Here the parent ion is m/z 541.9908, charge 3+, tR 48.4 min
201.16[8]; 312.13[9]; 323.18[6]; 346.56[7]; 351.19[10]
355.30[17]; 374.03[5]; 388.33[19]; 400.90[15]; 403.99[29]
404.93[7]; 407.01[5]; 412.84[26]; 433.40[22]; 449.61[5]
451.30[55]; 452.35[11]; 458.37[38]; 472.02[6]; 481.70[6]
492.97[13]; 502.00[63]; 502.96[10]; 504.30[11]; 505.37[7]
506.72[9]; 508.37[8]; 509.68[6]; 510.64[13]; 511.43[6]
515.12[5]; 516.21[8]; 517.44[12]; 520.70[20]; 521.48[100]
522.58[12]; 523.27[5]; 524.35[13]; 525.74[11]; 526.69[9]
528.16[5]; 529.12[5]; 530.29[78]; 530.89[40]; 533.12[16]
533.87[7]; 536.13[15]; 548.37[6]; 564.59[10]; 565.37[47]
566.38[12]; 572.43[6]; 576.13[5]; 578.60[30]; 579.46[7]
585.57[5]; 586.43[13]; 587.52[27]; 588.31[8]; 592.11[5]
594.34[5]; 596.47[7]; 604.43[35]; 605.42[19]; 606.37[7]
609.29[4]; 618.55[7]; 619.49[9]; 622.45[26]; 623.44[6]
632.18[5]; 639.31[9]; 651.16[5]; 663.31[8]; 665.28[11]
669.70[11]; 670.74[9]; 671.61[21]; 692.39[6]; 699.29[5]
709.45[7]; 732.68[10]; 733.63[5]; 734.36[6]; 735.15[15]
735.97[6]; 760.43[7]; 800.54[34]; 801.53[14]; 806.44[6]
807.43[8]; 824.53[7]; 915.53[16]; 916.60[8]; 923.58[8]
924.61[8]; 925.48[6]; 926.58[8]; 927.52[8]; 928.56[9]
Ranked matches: {"(+304.21)-VLSPVDSGNK(+304.21)": 0.99}
Formula: C59[13C]14H124N14[15N]4O22
Explained intensity: 51%
Cleavages seen: 8 of 9
Source protein: Spectrin beta chain, erythrocytic (SPTB, P11277)
Species: Homo sapiens
Precursor neutral mass: 1622.951 Da
Order taken from the database: V1-L2
Assignments: b8-H2O++ (521.48); b8++ (530.29); b7++ (502.00); y1 (451.30); y2 (565.37); b6++ (458.37); b3 (604.43); b5 (800.54); b9++ (587.52); y3 (622.45); y5++ (412.84); y4++ (355.30); b6 (915.53); b5++ (400.90); precursor-H2O+++ (536.13); b5 M+1 (801.53); b3-H2O (586.43); b7-H2O++ (492.97); y2 M+1 (566.38); b2 (517.44); y1 M+1 (452.35); b6 M+1 (916.60); y6 (923.58); y5 (824.53); y4 (709.45); y4-NH3 (692.39); y2-NH3 (548.37); y3 M+1 (623.44)

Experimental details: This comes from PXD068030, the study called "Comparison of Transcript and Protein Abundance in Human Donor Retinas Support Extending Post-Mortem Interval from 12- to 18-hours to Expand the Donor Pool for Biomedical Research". Material from Homo sapiens was analysed. Conditions of this sample: material: retina (macular punch inferior to fovea); mixed in multiplex: post-mortem interval 12 h and 18 h, 7 donors; fraction: high pH fraction 29% acetonitrile. Proteins were proteolysed with trypsin. Spectra from Orbitrap Eclipse, fragmentation method CID. The fragment scans are low resolution (about ±0.5 m/z).